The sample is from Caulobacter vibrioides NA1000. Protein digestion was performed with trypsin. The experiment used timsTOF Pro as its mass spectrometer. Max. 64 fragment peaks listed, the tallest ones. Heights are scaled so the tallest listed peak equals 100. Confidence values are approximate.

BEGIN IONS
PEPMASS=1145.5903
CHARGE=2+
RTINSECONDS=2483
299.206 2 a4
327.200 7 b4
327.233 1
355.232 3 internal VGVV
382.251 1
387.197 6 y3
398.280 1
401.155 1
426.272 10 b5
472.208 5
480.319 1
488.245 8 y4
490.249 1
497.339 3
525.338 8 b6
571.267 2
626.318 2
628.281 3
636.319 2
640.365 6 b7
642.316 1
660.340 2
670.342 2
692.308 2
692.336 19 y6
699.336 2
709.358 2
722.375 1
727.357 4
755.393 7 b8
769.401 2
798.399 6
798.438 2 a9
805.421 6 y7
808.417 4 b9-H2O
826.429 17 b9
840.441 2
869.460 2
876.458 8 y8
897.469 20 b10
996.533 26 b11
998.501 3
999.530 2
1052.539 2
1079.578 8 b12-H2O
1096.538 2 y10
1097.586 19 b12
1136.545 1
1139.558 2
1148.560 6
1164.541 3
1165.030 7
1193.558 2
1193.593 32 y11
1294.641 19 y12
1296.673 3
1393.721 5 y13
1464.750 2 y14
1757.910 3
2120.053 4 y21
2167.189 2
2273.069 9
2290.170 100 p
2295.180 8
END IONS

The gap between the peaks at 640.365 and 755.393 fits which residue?
Delta = 115.028; match: aspartate (D) (residue mass 115.027).

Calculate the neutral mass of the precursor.
Neutral mass = 2 × (m/z − 1.00728) = 2289.166 Da.

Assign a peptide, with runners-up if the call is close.
AVGVVVDDAAVTPGYAIGFTPDR [confident]